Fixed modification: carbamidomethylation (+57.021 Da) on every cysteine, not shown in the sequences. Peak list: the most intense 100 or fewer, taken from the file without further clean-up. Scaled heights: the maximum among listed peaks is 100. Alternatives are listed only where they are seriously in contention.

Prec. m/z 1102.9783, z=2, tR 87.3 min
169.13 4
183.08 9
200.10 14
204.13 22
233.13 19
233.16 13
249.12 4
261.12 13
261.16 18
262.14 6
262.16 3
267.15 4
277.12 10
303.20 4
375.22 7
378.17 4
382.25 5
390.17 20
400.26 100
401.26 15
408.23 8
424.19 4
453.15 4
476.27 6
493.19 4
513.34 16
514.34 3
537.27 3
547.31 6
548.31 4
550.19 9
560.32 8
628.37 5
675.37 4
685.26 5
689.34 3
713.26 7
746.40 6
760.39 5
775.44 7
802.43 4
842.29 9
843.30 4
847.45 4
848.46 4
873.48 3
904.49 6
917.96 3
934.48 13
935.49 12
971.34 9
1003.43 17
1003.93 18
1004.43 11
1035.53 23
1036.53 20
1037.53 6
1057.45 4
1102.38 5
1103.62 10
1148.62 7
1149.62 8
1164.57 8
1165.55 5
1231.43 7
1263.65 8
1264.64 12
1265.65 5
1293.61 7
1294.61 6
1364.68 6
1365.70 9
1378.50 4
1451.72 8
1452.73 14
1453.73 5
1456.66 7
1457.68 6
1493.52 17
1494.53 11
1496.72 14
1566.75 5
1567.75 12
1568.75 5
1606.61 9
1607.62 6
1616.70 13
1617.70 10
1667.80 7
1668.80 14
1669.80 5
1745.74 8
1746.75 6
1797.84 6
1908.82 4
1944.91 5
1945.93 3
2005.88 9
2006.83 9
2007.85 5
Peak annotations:
| m/z | ion |
|---|---|
| 204.13 | y2 +GK |
| 303.20 | y3 +V |
| 400.26 | y4 +P |
| 513.34 | y5 +I |
| 628.37 | y6 +D |
| 775.44 | y7 +F |
| 904.49 | y8 +E |
| 1035.53 | y9 +M |
| 1164.57 | y10 +E |
| 1293.61 | y11 +E |
| 1456.66 | y12 +Y |
| 1616.70 | y13 +C |
| 1745.74 | y14 +E |
| 1908.82 | y15 +Y |
| 2005.88 | y16 +P |
| 1003.43 | y16++ |
| 200.10 | b2 +AQ |
| 382.25 | y4-H2O |
| 183.08 | b2-NH3 |
| 390.17 | int PYE |
| 453.15 | int YEC |
| 550.19 | int PYEC |
| 401.26 | y4 iso1 |
| 514.34 | y5 iso1 |
| 1003.93 | y16++ iso1 |
| 1004.43 | y16++ iso2 |
| 1036.53 | y9 iso1 |
| 1037.53 | y9 iso2 |
| 1294.61 | y11 iso1 |
| 1617.70 | y13 iso1 |
| 1746.75 | y14 iso1 |
Putative peptide: AQPYECYEEMEFDIPVGK [0.99]
Modifications: only the fixed ones
Share of listed intensity explained: 45%
Cleavages seen: 15 of 17
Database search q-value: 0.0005
Precursor neutral mass: 2203.942 Da
Likely interfering peptide: IFFETDSTDLTSTAQATLDK, 2+, precursor 1102.53. Ions: b2 261.16, y2 262.14, y3 375.22, b3 408.23, y4 476.27, b4 537.27, y5 547.31, y6 675.37, y7 746.40, y8 847.45, y9 934.48, y11 1148.62, y12 1263.65, y14 1451.72, y15 1566.75, y16 1667.80

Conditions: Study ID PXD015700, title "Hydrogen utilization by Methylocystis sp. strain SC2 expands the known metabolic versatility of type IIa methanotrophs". Source organism: Methylocystis hydrogenophila. Conditions of this sample: strain: SC2; material: cells. Peptides were produced with trypsin as the protease. The measurements were made on Q Exactive.